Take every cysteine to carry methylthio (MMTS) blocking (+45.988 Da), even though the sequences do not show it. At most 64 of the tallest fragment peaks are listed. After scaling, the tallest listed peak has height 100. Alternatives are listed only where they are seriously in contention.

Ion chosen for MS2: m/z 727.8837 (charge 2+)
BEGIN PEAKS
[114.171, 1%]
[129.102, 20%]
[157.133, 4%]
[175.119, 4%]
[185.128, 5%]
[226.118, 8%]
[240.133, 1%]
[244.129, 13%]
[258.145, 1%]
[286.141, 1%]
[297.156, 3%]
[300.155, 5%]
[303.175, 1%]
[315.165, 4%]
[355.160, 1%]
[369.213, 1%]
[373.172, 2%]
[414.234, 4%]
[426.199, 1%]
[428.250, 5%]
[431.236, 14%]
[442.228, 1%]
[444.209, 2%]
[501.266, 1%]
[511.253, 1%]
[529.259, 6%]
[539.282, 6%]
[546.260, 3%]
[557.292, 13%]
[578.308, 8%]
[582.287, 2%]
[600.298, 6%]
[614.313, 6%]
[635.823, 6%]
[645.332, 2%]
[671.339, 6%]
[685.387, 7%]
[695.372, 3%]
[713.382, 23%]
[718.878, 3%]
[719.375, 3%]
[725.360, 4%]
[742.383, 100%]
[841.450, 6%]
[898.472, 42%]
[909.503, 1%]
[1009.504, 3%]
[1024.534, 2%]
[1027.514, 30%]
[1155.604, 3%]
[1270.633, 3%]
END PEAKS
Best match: IADKEGVPVDQQR - 99%
Molecular formula: C61H103N19O22
Error: +0.2 ppm
Explained intensity: 87%
Cleavages seen: 12 of 12
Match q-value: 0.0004
Observed mass: 1453.753 Da
Ion assignments: 175.119 y1; 303.175 y2; 431.236 y3; 546.260 y4; 645.332 y5; 742.383 y6; 841.450 y7; 898.472 y8; 1027.514 y9; 1155.604 y10; 578.308 y10^2; 1270.633 y11; 635.823 y11^2; 671.339 y12^2; 185.128 b2; 300.155 b3; 428.250 b4; 557.292 b5; 614.313 b6; 713.382 b7; 909.503 b9; 1024.534 b10; 725.360 y6-NH3; 1009.504 y9-H2O; 539.282 b5-H2O; 695.372 b7-H2O; 157.133 a2; 685.387 a7; 718.878 parent-H2O^2; 719.375 parent-NH3^2; 240.133 int KE-H2O; 244.129 int DK; 258.145 int KE; 286.141 int EGV; 315.165 int ADK; 355.160 int DKE-H2O; 373.172 int DKE; 414.234 int KEGV; 444.209 int ADKE

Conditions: Digest: trypsin. For these measurements the instrument was Orbitrap Exploris 480 and fragmentation was done by HCD.